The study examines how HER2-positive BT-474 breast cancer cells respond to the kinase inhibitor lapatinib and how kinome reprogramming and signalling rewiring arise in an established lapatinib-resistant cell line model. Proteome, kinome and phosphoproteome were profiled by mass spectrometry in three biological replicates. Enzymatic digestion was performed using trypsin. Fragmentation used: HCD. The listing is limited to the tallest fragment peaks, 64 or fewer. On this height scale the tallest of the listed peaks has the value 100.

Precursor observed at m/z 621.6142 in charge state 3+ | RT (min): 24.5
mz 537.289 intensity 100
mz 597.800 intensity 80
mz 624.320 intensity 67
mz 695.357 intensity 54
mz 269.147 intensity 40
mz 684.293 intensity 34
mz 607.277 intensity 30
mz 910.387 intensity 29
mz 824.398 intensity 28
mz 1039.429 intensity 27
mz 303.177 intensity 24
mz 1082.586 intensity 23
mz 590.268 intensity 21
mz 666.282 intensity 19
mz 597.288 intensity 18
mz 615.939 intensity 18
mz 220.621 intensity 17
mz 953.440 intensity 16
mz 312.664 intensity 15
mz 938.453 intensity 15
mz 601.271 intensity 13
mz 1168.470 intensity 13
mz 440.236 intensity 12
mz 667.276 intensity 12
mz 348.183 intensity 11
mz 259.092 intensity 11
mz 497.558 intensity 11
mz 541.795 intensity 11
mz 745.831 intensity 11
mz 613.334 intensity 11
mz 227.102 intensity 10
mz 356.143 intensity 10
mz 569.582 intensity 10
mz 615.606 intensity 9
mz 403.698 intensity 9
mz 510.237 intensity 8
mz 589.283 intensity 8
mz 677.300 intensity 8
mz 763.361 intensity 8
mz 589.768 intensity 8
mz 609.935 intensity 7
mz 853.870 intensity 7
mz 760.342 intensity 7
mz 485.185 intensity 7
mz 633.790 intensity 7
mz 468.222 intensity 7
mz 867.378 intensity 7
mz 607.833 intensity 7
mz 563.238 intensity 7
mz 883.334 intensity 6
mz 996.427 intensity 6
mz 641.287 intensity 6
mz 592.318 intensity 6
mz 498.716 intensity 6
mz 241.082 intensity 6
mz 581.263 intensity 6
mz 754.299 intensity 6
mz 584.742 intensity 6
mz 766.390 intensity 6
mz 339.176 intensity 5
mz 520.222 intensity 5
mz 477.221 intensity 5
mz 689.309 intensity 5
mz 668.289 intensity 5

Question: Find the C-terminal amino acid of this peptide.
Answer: R (arginine).

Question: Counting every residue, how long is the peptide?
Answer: Residues: 16.

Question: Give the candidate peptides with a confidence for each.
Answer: {"(+43.01)-LSEHSSPEEEASPHQR": "almost certain, 99%"}

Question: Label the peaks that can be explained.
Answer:
220.62	y3++
227.10	internal-PE
241.08	internal-EE-H2O
259.09	internal-EE
269.15	y4++
303.18	y2
312.66	y5++
339.18	y6-H2O++
348.18	y6++
356.14	internal-PEE
403.70	y7-H2O++
440.24	y3
468.22	y8-H2O++
477.22	y8++
485.19	internal-PEEE
497.56	y13+++
520.22	b9++
537.29	y4
569.58	y15+++
581.26	y10-H2O++
584.74	b10++
590.27	y10++
615.61	precursor-H2O+++
615.94	precursor-NH3+++
624.32	y5
633.79	y11++
666.28	b6-H2O
677.30	y12++
684.29	b6
695.36	y6
745.83	y13++
824.40	y7
853.87	y15++
910.39	b8
953.44	y8
1039.43	b9
1168.47	b10